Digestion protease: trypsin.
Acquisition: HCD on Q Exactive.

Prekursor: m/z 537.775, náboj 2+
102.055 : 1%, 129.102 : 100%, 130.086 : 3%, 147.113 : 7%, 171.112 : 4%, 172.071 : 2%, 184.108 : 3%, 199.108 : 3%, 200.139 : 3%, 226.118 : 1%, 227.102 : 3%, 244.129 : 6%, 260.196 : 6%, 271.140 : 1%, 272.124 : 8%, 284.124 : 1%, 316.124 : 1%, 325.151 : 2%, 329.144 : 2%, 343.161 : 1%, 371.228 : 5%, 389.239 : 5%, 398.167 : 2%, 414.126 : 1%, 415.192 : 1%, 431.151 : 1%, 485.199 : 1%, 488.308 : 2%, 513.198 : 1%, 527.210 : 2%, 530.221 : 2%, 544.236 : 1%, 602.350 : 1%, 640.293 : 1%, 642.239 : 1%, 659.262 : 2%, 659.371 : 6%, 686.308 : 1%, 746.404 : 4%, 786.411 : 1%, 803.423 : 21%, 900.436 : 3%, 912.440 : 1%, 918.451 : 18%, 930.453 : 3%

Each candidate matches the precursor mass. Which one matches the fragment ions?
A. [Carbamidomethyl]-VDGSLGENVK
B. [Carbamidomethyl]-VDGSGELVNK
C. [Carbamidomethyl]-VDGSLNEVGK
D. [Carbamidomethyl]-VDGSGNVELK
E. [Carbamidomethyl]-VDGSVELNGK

Answer: D
Matched b and y ion counts: 7 for A, 8 for B, 7 for C, 12 for D and 7 for E.

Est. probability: 85%
Fragment ions: E immonium 102.055, a1 129.102, y1-NH3 130.086, y1 147.113, internal GN 172.071, a2 244.129, y2 260.196, internal GNV 271.140, b2 272.124, internal GSGN 316.124, internal NVE-H2O 325.151, b3 329.144, internal NVE 343.161, y3-H2O 371.228, y3 389.239, b4-H2O 398.167, y4 488.308, y5 602.350, y6 659.371, b7 686.308, y7 746.404, y8 803.423, y9-H2O 900.436, y9 918.451